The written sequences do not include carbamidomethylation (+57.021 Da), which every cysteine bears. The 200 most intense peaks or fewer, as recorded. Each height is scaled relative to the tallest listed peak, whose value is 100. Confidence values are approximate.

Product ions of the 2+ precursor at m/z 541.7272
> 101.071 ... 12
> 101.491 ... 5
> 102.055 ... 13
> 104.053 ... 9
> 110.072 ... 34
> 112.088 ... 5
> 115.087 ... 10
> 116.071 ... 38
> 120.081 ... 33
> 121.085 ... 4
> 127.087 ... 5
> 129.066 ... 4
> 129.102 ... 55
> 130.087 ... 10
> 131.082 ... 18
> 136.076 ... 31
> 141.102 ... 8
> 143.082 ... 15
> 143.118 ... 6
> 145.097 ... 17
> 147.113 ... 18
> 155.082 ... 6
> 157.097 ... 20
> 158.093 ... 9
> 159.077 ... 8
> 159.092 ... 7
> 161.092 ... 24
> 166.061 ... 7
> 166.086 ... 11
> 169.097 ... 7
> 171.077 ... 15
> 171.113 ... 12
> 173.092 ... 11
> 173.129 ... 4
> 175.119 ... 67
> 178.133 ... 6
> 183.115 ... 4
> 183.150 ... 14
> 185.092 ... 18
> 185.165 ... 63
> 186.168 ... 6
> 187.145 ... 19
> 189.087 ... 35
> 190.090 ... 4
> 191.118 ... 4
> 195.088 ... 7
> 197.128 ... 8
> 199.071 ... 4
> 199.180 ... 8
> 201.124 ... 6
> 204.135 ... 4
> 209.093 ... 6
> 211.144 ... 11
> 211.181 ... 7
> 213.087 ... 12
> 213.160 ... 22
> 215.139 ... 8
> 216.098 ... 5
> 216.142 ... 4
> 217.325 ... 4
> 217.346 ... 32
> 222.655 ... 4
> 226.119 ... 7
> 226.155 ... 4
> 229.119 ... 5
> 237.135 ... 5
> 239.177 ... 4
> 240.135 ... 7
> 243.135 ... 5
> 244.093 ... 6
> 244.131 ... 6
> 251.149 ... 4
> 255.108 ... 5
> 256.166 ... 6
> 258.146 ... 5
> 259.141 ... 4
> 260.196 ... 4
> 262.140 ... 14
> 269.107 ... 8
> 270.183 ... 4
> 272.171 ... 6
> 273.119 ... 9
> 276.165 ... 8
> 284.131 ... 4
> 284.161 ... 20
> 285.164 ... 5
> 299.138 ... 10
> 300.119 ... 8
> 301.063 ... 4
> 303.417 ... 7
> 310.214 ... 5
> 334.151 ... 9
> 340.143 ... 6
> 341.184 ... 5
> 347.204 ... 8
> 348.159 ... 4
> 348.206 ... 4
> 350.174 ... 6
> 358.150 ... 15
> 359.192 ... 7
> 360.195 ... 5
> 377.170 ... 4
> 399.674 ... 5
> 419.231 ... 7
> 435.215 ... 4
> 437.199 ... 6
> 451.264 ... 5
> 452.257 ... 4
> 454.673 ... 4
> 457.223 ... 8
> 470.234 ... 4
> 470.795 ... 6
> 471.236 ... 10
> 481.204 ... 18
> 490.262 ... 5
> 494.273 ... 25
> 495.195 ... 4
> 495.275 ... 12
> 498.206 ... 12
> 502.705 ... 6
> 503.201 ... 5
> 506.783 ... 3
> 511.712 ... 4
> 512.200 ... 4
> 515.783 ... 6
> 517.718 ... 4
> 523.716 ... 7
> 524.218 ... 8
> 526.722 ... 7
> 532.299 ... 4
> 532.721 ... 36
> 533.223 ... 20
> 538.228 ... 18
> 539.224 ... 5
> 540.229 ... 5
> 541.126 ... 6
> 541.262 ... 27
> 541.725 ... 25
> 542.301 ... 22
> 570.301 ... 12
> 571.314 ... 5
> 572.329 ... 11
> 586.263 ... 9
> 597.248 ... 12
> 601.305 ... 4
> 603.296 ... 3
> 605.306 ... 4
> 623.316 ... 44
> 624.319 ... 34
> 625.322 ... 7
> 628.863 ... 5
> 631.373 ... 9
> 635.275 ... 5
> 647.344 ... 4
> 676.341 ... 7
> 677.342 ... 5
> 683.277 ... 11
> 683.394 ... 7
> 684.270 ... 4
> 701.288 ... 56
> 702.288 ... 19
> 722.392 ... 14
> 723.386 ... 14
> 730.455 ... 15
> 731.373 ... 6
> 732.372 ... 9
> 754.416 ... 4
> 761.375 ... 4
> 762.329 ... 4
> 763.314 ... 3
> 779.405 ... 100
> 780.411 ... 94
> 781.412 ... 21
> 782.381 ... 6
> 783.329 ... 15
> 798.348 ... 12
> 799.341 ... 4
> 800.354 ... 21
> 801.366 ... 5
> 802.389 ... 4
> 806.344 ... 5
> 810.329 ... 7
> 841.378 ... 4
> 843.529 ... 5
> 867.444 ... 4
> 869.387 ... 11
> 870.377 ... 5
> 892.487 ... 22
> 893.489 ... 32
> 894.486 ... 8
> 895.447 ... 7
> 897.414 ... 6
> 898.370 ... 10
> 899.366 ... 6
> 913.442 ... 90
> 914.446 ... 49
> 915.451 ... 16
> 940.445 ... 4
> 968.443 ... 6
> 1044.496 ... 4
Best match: SPDWGYDDK
Reliability: highly likely
Mods: none
Chemical formula: C48H63N11O18
Theoretical neutral mass: 1081.4353 Da
Precursor error: +4.2 ppm
Intensity explained: 13%
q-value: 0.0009
Source protein: Carbonic anhydrase 1 (CA1, P00915)
Location: 3-11
Neutral mass: 1081.440 Da
Termini: one end was not made by the enzyme
Residues whose order the peaks leave open: G5-Y6
Fragment matches:
| m/z | ion |
|---|---|
| 129.102 | y1-H2O |
| 130.087 | y1-NH3 |
| 136.076 | immonium Y |
| 147.113 | y1 |
| 157.097 | a2 |
| 159.092 | immonium W |
| 185.092 | b2 |
| 244.131 | y2-H2O |
| 262.140 | y2 |
| 300.119 | b3 |
| 377.170 | y3 |
| 498.206 | y8 2+ |
| 532.721 | parent-H2O 2+ |
| 533.223 | parent-H2O 2+ 13C |
| 541.725 | parent 2+ |
| 597.248 | y5 |
| 783.329 | y6 |

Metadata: Species sampled: Homo sapiens. Experimental condition: material: brain tissue; clinical group: idiopathic Parkinson's disease. Cleavage enzyme: trypsin. Fragmentation by HCD; spectra measured on Q Exactive HF.